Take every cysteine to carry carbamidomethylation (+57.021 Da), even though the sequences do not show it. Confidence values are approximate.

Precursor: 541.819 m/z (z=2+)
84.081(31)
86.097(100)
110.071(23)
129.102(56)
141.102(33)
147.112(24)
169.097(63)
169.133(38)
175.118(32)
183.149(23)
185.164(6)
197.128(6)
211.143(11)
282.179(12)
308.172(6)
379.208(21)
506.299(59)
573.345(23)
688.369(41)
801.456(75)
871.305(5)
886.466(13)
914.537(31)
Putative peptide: APILDGNVKR
Probability: 99%
Alternatives: none in contention
Modifications: none; Elemental formula: C47H83N15O14; Backbone bonds with an ion: 6 of 9
Peak assignments:
175.118  y1
573.345  y5
688.369  y6
801.456  y7
914.537  y8
506.299  y9++
169.097  b2
282.179  b3
141.102  a2
183.149  int. PI-CO
211.143  int. PI
84.081  imm(K-NH3)
86.097  imm(L/I)

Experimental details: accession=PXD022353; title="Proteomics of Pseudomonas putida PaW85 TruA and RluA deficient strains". The sample was obtained from Pseudomonas putida KT2440. Sample conditions: strain: PaW85 (KT2440 isogenic); material: whole cells; genotype: rluA deletion; medium: M9 glucose + casamino acids; time: mid-log phase. The proteins underwent trypsin digestion. Instrument | LTQ Orbitrap XL.